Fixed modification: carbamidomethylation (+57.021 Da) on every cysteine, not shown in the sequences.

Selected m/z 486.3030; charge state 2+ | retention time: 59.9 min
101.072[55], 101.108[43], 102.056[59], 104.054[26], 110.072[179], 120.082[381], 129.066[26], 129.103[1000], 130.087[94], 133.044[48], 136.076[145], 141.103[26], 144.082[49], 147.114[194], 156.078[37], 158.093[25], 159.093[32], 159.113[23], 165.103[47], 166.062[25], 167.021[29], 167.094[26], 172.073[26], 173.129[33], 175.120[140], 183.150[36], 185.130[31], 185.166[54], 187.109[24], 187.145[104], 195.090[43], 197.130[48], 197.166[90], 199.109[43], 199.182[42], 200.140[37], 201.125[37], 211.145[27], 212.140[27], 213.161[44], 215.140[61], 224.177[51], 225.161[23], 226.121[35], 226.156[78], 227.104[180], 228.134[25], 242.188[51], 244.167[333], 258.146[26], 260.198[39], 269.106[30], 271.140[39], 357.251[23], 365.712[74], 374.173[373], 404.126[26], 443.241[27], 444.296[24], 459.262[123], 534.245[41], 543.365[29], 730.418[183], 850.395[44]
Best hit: KLPEFIPK, probability 98%
Mods: none
Calculated mass: 970.5852 Da
Precursor mass error: +6.5 ppm
Intensity explained: 55%
Protein's organism: Candida albicans
Precursor neutral mass: 970.591 Da
Ion assignments: 101.108 is a1, 102.056 is imm(E), 120.082 is imm(F), 129.103 is y1-18, 130.087 is y1-17, 147.114 is y1, 224.177 is b2-18, 225.161 is b2-17, 226.156 is y2-18, 242.188 is b2, 244.167 is y2, 357.251 is y3, 365.712 is y6^2, 374.173 is internal PEF, 730.418 is y6

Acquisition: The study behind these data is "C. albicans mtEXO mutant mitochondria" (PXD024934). Derived from Candida albicans. The sample: material: isolated mitochondria; extract: FASP trypsin digest. For digestion, trypsin was used. How were the spectra acquired? On LTQ Orbitrap Elite, using HCD.